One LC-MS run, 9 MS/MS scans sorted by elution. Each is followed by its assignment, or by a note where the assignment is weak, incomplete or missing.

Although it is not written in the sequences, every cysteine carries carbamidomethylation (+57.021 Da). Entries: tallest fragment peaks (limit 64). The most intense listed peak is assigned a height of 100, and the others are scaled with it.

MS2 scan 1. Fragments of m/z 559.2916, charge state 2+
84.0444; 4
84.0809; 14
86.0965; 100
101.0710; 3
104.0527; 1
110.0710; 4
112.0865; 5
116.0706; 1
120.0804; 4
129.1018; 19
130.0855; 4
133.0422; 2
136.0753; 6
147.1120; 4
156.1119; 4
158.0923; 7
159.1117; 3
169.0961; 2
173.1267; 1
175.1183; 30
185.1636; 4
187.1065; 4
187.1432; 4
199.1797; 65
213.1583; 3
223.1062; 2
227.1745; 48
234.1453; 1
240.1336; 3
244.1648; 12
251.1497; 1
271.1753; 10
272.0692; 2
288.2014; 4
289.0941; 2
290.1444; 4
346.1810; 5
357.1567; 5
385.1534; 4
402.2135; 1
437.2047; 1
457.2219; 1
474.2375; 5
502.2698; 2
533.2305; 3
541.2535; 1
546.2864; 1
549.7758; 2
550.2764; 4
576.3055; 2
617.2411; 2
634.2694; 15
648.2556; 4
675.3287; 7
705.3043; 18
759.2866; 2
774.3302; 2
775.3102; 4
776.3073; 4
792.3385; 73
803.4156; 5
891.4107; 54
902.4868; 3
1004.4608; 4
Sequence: unassigned

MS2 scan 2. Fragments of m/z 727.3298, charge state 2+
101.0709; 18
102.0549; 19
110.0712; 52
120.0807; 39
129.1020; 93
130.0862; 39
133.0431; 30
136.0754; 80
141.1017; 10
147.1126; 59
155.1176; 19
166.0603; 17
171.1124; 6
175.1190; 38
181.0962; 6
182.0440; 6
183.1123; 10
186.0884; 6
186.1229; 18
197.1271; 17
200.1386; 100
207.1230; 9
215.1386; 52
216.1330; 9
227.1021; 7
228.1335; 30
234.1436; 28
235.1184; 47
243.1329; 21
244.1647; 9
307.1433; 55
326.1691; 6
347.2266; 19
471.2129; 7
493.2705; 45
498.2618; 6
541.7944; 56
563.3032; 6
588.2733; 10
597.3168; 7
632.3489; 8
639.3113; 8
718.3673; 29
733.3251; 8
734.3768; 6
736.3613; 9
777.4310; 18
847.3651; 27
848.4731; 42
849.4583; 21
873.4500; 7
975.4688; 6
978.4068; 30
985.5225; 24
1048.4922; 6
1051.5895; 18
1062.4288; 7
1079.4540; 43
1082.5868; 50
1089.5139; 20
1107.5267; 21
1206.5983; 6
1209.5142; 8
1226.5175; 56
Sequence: no confident match

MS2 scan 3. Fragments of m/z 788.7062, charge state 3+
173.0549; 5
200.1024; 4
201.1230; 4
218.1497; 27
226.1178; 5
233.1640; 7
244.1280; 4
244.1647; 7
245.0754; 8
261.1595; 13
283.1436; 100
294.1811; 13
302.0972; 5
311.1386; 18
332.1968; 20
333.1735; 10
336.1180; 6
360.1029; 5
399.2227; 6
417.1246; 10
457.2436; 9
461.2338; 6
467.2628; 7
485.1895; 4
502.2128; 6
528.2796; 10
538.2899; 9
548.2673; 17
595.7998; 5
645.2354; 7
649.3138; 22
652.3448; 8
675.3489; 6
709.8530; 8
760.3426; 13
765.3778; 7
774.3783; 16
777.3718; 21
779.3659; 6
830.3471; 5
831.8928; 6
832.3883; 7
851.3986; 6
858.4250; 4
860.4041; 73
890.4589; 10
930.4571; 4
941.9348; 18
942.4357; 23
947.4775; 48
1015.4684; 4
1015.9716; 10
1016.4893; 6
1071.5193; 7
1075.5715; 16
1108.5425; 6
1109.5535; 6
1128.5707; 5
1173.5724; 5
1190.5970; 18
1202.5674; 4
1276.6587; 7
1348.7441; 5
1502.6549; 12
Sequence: none found

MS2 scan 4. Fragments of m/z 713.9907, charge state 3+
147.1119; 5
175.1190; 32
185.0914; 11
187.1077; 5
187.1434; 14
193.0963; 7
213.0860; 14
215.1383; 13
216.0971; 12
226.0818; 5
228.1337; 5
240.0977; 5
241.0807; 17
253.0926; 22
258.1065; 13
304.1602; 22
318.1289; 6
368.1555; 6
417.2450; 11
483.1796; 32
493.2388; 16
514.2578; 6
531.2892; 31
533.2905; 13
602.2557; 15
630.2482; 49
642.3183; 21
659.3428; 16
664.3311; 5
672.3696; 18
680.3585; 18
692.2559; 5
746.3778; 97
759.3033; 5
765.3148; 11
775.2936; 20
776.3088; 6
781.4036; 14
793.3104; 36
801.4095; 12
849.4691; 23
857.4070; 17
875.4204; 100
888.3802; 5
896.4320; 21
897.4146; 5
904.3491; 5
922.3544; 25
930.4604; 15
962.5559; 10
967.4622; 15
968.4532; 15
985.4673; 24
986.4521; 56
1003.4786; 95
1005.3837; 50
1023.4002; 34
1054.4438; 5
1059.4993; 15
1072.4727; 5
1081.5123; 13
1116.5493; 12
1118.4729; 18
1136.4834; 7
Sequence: not identified

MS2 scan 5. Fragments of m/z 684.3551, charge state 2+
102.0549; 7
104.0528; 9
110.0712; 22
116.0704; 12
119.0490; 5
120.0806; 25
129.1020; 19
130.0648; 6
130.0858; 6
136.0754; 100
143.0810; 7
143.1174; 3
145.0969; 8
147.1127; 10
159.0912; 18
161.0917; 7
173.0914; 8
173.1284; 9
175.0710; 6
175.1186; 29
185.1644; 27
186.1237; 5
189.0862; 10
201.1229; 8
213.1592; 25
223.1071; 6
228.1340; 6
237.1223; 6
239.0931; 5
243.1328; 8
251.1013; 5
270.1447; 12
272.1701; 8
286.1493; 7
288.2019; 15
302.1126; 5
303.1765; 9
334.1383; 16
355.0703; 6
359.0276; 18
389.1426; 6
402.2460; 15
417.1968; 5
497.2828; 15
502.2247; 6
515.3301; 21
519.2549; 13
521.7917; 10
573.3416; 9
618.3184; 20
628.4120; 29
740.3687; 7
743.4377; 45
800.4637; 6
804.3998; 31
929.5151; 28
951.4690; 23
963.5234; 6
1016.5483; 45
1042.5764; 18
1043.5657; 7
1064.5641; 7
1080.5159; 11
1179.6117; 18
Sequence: STYSWDIIVQR
Estimated confidence: firm
Alternatives: none found
Chemical formula: C62H94N16O19
Calculated mass: 1366.6881 Da
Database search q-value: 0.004
Annotated peaks:
- 136.0754: imm(Y)
- 159.0912: imm(W)
- 161.0917: a2
- 175.1186: y1
- 185.1644: int IV-CO
- 189.0862: b2
- 213.1592: int IV
- 223.1071: int YS-CO
- 228.1340: int VQ
- 251.1013: int YS
- 286.1493: y2-NH3
- 302.1126: int WD
- 303.1765: y2
- 334.1383: b3-H2O
- 389.1426: int SWD
- 402.2460: y3
- 502.2247: int SWDI
- 515.3301: y4
- 628.4120: y5
- 743.4377: y6
- 929.5151: y7
- 1016.5483: y8
- 1179.6117: y9

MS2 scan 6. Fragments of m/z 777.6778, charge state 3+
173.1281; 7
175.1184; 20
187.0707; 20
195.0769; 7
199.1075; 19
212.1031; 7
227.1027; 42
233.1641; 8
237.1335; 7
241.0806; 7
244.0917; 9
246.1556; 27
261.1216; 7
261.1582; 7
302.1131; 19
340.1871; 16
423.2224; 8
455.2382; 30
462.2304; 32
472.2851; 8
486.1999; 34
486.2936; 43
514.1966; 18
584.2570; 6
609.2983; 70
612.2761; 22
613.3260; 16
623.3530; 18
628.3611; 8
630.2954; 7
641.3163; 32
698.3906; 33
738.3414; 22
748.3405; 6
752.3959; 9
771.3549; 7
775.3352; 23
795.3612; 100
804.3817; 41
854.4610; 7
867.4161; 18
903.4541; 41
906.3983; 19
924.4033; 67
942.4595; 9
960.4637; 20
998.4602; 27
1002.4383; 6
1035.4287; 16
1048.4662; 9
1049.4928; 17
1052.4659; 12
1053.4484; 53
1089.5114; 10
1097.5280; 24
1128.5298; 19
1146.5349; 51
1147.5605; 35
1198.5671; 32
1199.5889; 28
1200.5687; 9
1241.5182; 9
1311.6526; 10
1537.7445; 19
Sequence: no confident match

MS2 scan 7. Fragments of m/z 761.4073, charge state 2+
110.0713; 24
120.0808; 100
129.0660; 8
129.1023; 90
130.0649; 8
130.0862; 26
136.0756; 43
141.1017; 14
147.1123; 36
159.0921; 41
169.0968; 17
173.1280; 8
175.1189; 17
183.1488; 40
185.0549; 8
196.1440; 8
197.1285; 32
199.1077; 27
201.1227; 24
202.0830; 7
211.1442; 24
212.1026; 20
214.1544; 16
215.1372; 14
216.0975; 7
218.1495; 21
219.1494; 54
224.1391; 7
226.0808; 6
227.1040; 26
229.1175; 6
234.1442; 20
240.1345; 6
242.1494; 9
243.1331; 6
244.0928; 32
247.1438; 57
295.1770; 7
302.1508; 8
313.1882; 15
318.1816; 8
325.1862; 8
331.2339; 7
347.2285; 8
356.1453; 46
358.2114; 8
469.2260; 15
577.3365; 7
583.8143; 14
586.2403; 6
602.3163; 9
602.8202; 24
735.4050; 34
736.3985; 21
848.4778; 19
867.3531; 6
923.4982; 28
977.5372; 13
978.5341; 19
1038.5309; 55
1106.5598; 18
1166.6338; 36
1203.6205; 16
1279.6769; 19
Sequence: unidentified

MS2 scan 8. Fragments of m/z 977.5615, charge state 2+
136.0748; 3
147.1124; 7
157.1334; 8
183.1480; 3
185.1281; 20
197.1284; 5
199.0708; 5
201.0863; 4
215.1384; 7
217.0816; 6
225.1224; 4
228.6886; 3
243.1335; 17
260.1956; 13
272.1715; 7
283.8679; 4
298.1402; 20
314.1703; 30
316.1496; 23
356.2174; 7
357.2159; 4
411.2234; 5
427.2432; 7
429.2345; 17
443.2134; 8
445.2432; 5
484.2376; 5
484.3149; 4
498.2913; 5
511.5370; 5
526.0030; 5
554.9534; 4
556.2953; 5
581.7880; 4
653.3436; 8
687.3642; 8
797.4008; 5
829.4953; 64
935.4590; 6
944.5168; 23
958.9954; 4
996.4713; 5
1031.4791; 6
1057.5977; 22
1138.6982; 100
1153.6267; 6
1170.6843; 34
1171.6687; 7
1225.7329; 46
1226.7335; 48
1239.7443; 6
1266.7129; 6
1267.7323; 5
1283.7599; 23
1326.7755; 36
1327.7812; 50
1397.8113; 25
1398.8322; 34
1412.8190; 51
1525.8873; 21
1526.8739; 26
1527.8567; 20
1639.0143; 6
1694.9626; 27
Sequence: unassigned

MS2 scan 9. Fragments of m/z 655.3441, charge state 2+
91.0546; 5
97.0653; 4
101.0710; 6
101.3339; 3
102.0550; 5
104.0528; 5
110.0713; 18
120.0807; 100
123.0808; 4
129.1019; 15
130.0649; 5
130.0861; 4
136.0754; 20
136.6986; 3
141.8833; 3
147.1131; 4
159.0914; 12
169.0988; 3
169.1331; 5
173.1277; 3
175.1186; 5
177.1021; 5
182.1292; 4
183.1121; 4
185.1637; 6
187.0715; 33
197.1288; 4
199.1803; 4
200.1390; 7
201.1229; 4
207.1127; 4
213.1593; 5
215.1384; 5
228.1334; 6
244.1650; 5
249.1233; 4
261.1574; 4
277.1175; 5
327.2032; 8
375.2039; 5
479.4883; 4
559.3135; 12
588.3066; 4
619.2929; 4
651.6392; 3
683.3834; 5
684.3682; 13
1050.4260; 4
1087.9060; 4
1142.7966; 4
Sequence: unknown

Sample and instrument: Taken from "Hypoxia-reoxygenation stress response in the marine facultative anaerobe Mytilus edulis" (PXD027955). The biological source of the sample is Mytilus edulis. Digestive gland mitochondria; Pro-Q Diamond phosphoprotein enrichment; short SDS-PAGE, in-gel reduction, alkylation, trypsin digestion, StageTip cleanup; nano-LC reversed phase ESI-MS/MS on Q Exactive Plus, label-free. Sample conditions: material: digestive gland mitochondria; extract: phosphoprotein enrichment; treatment: hypoxia-reoxygenation (10 min anoxia, 15 min reoxygenation). The proteins were cleaved with trypsin.